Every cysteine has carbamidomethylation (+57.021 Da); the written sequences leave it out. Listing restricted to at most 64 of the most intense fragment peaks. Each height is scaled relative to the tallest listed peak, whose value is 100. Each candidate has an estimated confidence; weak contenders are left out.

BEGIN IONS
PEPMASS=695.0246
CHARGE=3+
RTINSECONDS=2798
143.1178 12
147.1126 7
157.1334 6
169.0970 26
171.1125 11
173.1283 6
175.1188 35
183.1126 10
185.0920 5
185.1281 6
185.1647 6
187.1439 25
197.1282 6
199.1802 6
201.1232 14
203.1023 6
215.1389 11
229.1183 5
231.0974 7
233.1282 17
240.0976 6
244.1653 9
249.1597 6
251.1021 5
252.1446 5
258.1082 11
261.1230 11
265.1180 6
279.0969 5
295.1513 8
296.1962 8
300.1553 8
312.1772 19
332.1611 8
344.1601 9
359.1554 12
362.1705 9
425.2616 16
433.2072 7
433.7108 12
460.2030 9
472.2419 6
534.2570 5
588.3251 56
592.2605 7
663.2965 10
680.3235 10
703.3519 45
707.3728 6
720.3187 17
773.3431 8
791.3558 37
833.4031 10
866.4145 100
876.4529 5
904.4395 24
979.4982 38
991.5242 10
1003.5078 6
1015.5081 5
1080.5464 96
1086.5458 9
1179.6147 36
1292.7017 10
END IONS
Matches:
1. APYTTEQIVTIYDYLHR (confidence 98%)
Theoretical neutral mass: 2082.0422 Da | Mass error: +4.7 ppm | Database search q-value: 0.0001 | Neutral mass: 2082.052 Da
Assigned peaks: y1 = 175.1188; y2 = 312.1772; y3 = 425.2616; y4 = 588.3251; y5 = 703.3519; y6 = 866.4145; y6^2+ = 433.7108; y7 = 979.4982; y8 = 1080.5464; y9 = 1179.6147; y10 = 1292.7017; y14^2+ = 876.4529; b2 = 169.0970; b3 = 332.1611; b4 = 433.2072; b5 = 534.2570; b6 = 663.2965; b7 = 791.3558; b8 = 904.4395; b9 = 1003.5078; y2-NH3 = 295.1513; b7-H2O = 773.3431; b10-H2O = 1086.5458; internal VT-CO = 173.1283; internal VT-H2O = 183.1126; internal TT-H2O = 185.0920; internal TI-CO = 187.1439; internal TI-H2O = 197.1282; internal VT = 201.1232; internal TT = 203.1023; internal TI = 215.1389; internal TE = 231.0974; internal PY-CO = 233.1282; internal EQ-H2O = 240.0976; internal YD-CO = 251.1021; internal EQ = 258.1082; internal PY = 261.1230; internal YT = 265.1180; internal YD = 279.0969; internal PYT-H2O = 344.1601; internal TEQ = 359.1554; internal PYT = 362.1705; internal TTEQ = 460.2030; internal TEQI = 472.2419; internal PYTTE = 592.2605; internal PYTTEQ = 720.3187

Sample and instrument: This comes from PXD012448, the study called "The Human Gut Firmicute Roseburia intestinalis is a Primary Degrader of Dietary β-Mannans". Sampled organism(s): Roseburia intestinalis L1-82. Sample conditions: strain: L1-82; genome: PRJNA30005; medium: YCFA with 0.5% glucose; time: mid-exponential phase. Digestion protease: trypsin. Fragmentation was carried out by HCD, with Q Exactive as the instrument.